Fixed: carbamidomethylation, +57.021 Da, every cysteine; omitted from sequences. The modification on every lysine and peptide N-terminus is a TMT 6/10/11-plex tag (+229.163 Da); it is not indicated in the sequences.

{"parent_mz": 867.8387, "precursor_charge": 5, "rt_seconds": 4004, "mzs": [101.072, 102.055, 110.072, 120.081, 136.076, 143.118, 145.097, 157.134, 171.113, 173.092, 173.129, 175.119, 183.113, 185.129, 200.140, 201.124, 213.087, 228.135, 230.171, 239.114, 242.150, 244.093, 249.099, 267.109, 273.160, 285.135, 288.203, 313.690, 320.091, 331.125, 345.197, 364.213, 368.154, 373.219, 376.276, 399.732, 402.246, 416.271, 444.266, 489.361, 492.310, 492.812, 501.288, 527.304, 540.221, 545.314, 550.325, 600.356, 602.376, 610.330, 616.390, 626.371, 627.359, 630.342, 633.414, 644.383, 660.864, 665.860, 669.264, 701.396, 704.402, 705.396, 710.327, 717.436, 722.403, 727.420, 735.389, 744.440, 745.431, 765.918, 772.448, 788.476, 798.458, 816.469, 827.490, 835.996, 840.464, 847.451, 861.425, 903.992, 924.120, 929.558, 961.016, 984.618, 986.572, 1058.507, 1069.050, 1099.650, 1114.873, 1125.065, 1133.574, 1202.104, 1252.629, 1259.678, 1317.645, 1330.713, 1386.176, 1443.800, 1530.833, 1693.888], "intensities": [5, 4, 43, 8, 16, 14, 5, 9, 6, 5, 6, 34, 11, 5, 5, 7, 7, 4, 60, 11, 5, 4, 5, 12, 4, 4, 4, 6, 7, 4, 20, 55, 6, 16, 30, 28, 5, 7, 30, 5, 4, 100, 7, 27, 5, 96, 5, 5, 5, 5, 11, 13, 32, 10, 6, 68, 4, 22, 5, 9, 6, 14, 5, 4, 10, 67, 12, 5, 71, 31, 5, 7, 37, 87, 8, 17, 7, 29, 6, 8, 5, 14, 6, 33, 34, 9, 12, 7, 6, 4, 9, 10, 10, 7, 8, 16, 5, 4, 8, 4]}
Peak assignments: 101.07 immonium Q; 102.06 immonium E; 110.07 immonium H; 120.08 immonium F; 136.08 immonium Y; 143.12 int. IG-CO; 145.10 int. TA-CO; 157.13 int. AI-CO; 171.11 int. IG; 173.09 int. TA; 173.13 int. VT-CO; 175.12 y1; 183.11 int. VT-H2O; 185.13 int. AI; 200.14 int. NL-CO; 201.12 int. VT; 228.14 int. NL; 230.17 tag ion; 239.11 int. TH; 242.15 int. AIG; 244.09 int. EN; 249.10 int. HE-H2O; 267.11 int. HE; 285.14 int. FH; 320.09 int. GDM[Oxidation]; 331.13 int. SEN; 345.20 b1; 402.25 y3; 416.27 a2; 444.27 b2; 492.81 y6^2+; 527.30 b3-H2O; 545.31 b3; 550.33 y7^2+; 610.33 y5-NH3; 616.39 a4; 626.37 b4-H2O; 627.36 y5; 630.34 y8^2+; 644.38 b4; 665.86 y9^2+; 717.44 a5; 722.40 y10^2+; 727.42 b5-H2O; 745.43 b5; 765.92 y11^2+; 788.48 a6; 798.46 b6-H2O; 816.47 b6; 847.45 y12^2+; 903.99 y13^2+; 924.12 y21^3+; 929.56 b7; 961.02 y14^2+; 984.62 y6; 986.57 b8; 1069.05 y16^2+; 1099.65 b9; 1125.07 y17-NH3^2+; 1133.57 y17^2+; 1202.10 y18^2+; 1252.63 y19^2+; 1259.68 y8; 1330.71 y9; 1443.80 y10; 1530.83 y11; 1693.89 y12
Best candidate: DVTVTAIGIGDM[Oxidation]FHETHESENLYSIACDKPQQVR 99%
Molecular formula: C181[13C]8H298N48[15N]2O62S2; Theoretical neutral mass: 4334.1353 Da; Mass error: +5.0 ppm; Backbone bonds with an ion: 26 of 33; Organism: Mus musculus; Precursor neutral mass: 4334.157 Da; Stretches of unproven order: G10-F13, H14-E15, S19-E20, P30-Q31, Q32-V33

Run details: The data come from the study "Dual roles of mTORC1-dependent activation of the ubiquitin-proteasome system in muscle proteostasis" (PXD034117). Taxonomy: Mus musculus. Conditions of this sample: material: skeletal muscle. Digested with trypsin. Data were collected on Q Exactive HF.